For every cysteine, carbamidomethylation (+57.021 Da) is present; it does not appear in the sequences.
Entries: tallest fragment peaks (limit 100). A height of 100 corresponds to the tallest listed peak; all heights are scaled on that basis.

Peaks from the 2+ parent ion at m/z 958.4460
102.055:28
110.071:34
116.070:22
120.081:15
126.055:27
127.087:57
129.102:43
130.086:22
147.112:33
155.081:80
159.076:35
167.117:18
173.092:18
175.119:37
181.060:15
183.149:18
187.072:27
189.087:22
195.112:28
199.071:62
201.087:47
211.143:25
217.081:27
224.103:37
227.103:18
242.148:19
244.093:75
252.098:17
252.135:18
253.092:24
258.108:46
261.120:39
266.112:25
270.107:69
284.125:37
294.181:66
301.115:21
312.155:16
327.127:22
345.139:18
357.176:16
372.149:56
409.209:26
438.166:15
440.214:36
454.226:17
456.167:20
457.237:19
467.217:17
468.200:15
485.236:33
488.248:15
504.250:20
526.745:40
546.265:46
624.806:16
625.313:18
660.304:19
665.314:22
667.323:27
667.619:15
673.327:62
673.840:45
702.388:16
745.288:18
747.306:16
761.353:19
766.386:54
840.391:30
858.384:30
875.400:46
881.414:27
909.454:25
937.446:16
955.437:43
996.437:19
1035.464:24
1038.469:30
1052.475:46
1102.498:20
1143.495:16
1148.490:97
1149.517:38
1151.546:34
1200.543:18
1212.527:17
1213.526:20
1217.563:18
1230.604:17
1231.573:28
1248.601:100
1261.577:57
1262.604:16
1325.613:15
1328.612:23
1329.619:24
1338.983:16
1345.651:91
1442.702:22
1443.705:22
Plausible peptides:
* ESAEGPPPLYNTNHDFK: 0.98
Modified residues: none
Bonds covered: 13 of 16
Observed mass: 1914.877 Da
Annotation:
| m/z | ion |
|---|---|
| 1248.60 | y10 |
| 1345.65 | y11 |
| 270.11 | b3-18 |
| 294.18 | y2 |
| 199.07 | b2-18 |
| 673.33 | y11^2 |
| 875.40 | y7 |
| 546.27 | y4 |
| 258.11 | internal AEG |
| 129.10 | y1-18 |
| 284.13 | internal EGP |
| 1151.55 | y9 |
| 110.07 | H immonium |
| 147.11 | y1 |
| 1038.47 | y8 |
| 102.06 | a1 |
| 1231.57 | y10-17 |
| 217.08 | b2 |
| 409.21 | y3 |
| 266.11 | internal EGP-18 |
| 1329.62 | y11-17 iso1 |
| 1328.61 | y11-17 |
| 189.09 | a2 |
| 1443.71 | y12 iso1 |
| 1442.70 | y12 |
| 130.09 | y1-17 |
| 456.17 | b5-18 |
| 660.30 | y5 |
| 761.35 | y6 |
| 625.31 | y10^2 iso1 |
| 345.14 | internal SAEG |
| 252.14 | internal GPP |
| 1230.60 | y10-18 |
| 624.81 | y10^2 |
| 488.25 | internal PLYN |
| 120.08 | F immonium |

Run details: Conditions of this sample: run type: standard. Tandem mass spectra were obtained by HCD. The sample consists of synthetic peptides.